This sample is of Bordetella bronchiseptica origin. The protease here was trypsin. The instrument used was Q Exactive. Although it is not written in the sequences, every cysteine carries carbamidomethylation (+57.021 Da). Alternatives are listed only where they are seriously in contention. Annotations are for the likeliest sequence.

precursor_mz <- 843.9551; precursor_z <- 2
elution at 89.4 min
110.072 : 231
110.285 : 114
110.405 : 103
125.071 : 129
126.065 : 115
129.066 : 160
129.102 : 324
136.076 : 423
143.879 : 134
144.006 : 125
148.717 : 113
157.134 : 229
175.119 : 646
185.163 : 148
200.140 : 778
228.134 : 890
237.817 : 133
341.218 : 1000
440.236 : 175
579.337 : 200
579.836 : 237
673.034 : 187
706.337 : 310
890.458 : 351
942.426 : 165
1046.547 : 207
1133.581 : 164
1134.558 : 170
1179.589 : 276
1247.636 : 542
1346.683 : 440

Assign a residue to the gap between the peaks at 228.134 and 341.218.
A residue mass of 113.084, that of leucine or isoleucine (L/I), matches the observed gap of 113.084.

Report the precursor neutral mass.
Evaluating 2 × (m/z − 1.00728) gives 1685.896 Da.

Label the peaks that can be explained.
y1 175.12, y4 440.24, y6 706.34, y8 890.46, y10 1046.55, y11 1133.58, y13 1346.68, b2 228.13, b3 341.22, a2 200.14, H immonium 110.07

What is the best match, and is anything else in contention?
NLLVNSGVALHEGHAR
Probability correct: 99%

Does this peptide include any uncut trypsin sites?
It has none.

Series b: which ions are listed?
b2 and b3.

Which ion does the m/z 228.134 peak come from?
The annotation at m/z 228.134 is b2, which stands for the first 2 residues (NL), charge 1+.